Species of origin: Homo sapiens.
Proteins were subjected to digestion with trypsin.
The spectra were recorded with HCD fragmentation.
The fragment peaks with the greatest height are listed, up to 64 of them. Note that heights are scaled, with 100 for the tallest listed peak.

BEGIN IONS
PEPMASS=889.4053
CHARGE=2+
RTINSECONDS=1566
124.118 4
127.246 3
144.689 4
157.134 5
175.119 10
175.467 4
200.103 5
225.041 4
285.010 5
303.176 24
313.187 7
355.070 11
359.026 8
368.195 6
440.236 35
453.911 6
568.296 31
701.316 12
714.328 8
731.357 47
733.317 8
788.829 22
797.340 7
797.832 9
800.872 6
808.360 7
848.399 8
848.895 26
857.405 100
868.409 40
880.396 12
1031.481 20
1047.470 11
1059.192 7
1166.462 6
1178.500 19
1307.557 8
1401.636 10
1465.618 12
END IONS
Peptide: LAQSAEM(+15.99)YHYQHQR (prob. 0.99)
Elemental formula: C76H112N24O24S; Calculated mass: 1776.8002 Da; Explained intensity: 79%; From protein: Neural proliferation differentiation and control protein 1 (NPDC1, Q9NQX5); Species: Homo sapiens; Neutral mass: 1776.796 Da; Residues whose order the peaks leave open: L1-A2, S4-A5
Peaks accounted for:
857.405	precursor-CH4SO 2+
731.357	y(5)
868.409	y(6)
440.236	y(3)
568.296	y(4)
303.176	y(2)
788.829	y(12)-NH3 2+
1031.481	y(7)
1178.500	y(8)
880.396	precursor-H2O 2+
1465.618	y(11)
701.316	y(11)-CH4SO 2+
1047.470	b(9)
1401.636	y(11)-CH4SO
175.119	y(1)
1307.557	y(9)
714.328	y(5)-NH3
733.317	y(11) 2+
797.340	y(12) 2+
313.187	b(3)
157.134	a(2)
200.103	int AQ